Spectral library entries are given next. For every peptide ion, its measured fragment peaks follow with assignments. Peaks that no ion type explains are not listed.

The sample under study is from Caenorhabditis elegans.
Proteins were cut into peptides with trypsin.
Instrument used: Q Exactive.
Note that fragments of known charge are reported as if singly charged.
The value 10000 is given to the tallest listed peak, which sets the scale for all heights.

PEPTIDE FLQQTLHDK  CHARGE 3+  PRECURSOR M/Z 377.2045
147.113 = 10000 = y1 / 233.165 = 5323 = a2 / 262.140 = 2409 = y2 / 399.196 = 5763 = y3 / 426.222 = 2538 = b7-NH3 2+ / 512.280 = 1544 = y4 / 613.330 = 2363 = y5 / 724.361 = 2069 = y6-NH3 / 741.393 = 771 = y6 / 852.423 = 2863 = y7-NH3
Confidence: 99%